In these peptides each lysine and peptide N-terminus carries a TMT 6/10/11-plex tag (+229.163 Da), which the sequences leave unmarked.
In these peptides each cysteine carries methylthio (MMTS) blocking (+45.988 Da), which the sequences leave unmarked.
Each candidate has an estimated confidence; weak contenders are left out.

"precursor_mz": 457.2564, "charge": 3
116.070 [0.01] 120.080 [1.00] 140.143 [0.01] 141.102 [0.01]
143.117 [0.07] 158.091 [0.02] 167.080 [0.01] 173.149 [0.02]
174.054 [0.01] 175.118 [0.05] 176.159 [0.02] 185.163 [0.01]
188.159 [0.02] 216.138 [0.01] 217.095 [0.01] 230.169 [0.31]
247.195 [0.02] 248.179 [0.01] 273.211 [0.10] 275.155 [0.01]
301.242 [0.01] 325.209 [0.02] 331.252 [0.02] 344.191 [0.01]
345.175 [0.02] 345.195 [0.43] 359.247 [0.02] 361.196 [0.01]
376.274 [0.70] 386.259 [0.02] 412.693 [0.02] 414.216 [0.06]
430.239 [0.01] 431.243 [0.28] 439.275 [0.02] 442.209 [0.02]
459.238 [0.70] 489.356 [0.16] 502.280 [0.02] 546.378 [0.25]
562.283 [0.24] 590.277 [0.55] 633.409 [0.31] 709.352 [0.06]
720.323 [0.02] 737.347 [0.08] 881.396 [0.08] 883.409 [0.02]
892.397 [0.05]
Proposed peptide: DNMFSGLK [99%]
Mods: only the fixed ones; Molecular formula: C55[13C]8H102N12[15N]2O17S; Calculated monoisotopic mass: 1368.7477 Da; Precursor mass error: -0.3 ppm; Explained intensity: 88%; Bond coverage: 7 of 7; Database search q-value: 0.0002; Protein match: Glucose-6-phosphate isomerase (Gpi, Q6P6V0); Position in protein: 82-89; Taxon: Rattus norvegicus; Residues whose order the peaks leave open: none
Marked peaks:
| m/z | ion |
|---|---|
| 120.080 | immonium F |
| 230.169 | intact tag |
| 345.195 | b1 |
| 359.247 | y1-17 |
| 376.274 | y1 |
| 431.243 | a2 |
| 442.209 | b2-17 |
| 459.238 | b2 |
| 489.356 | y2 |
| 546.378 | y3 |
| 562.283 | a3 |
| 590.277 | b3 |
| 633.409 | y4 |
| 709.352 | a4 |
| 720.323 | b4-17 |
| 737.347 | b4 |
| 881.396 | b6 |

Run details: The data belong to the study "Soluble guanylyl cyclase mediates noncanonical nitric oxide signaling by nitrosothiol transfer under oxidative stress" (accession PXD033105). Species listed for the study: Mus musculus and Rattus norvegicus. Proteins were subjected to digestion with trypsin. Which instrument? Q Exactive HF.